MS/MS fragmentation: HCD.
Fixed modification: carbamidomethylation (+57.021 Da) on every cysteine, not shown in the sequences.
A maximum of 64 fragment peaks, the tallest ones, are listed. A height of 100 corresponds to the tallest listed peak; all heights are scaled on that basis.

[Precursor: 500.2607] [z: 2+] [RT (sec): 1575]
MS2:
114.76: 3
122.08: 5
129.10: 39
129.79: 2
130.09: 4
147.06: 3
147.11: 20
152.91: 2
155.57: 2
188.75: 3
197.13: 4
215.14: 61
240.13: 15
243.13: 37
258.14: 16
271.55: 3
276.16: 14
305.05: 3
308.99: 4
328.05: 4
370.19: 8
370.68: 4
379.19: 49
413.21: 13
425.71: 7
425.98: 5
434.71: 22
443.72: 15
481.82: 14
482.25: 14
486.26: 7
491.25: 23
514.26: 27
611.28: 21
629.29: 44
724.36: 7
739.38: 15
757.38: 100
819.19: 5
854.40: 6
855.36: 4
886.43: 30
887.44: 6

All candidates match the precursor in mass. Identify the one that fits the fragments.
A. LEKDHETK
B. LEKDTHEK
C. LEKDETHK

LEKDTHEK, choice B.

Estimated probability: 99%
Fragment annotation: 757.38 is y6 | 215.14 is a2 | 379.19 is y6(2+) | 629.29 is y5 | 129.10 is y1-18 | 243.13 is b2 | 886.43 is y7 | 514.26 is y4 | 491.25 is parent-18(2+) | 434.71 is y7-18(2+) | 611.28 is y5-18 | 147.11 is y1 | 258.14 is y2-18 | 739.38 is y6-18 | 443.72 is y7(2+) | 276.16 is y2 | 413.21 is y3 | 370.19 is y6-18(2+) | 724.36 is b6 | 486.26 is b4 | 370.68 is y6-17(2+) | 130.09 is y1-17